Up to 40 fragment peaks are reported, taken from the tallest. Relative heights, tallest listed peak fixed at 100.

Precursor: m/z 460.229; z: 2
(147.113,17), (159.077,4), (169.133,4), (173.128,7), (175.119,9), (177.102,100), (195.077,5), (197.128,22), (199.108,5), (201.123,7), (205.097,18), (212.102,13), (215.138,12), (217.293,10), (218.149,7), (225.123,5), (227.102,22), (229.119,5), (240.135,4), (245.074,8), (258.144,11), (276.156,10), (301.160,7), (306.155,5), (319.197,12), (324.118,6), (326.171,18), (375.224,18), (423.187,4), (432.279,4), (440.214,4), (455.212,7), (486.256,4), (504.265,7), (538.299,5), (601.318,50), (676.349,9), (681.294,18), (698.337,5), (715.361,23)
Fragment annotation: 147.11 y1 +K | 276.16 y2 +E | 375.22 y3 +V | 504.27 y4 +E | 601.32 y5 +P | 301.16 y5^2 | 715.36 y6 +N | 205.10 b2 +GF | 258.14 y2-18 | 486.26 y4-18 | 698.34 y6-17 | 177.10 a2 | 199.11 PE-28 internal | 201.12 EV-28 internal | 212.10 NP internal | 227.10 PE internal | 229.12 EV internal | 326.17 PEV internal | 440.21 NPEV internal | 455.21 PEVE internal
Proposed peptides: {"GFNPEVEK": "99%"}
Mods: none
Chemical formula: C41H62N10O14
Calculated monoisotopic mass: 918.4447 Da
Explained intensity: 69%
Bonds covered: 6 of 7
Protein: M-phase phosphoprotein 6 (MPHOSPH6, Q99547)
Position in protein: 79-86
Taxon: Homo sapiens
Precursor neutral mass: 918.443 Da
Residues whose order the peaks leave open: G1-F2

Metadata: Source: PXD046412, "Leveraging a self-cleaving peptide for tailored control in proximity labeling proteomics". Sample species: Homo sapiens. Experimental condition: material: cells; extract: streptavidin pull-down of biotinylated proteins. Proteins were digested with trypsin. Tandem mass spectra were obtained on Q Exactive HF. The peak lists were processed by MaxQuant, which moves fragments of known charge to their 1+ m/z.